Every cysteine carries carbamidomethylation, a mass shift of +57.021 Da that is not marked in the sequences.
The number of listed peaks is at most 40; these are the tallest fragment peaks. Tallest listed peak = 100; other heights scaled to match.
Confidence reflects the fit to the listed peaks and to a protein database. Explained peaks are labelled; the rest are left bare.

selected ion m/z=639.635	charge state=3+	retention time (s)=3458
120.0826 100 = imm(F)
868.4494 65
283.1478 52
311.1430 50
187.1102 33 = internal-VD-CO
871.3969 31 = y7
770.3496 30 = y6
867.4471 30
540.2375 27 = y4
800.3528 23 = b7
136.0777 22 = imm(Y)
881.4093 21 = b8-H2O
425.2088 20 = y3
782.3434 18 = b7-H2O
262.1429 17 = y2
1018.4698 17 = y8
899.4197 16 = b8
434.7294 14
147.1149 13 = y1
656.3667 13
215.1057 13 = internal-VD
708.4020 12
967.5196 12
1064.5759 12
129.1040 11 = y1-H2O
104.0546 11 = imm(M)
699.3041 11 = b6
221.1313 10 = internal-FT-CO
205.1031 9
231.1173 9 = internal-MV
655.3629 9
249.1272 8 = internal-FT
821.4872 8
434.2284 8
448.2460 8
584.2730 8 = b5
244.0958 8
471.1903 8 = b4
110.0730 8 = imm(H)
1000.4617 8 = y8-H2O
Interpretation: AMMHLDTVFTMVDYDK, 0.99
Mods: none
Elemental formula: C84H129N19O26S3
Monoisotopic mass: 1915.8518 Da
Cleavages seen: 11 of 15
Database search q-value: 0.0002
Species: Carnobacterium maltaromaticum
Measured neutral mass: 1915.883 Da

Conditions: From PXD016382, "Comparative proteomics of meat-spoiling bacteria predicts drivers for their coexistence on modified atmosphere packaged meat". The sample: material: bacterial cells; medium: meat simulation medium; time: exponential growth phase. Cleavage enzyme: trypsin. Mass spectrometer Q Exactive HF-X, fragmentation HCD.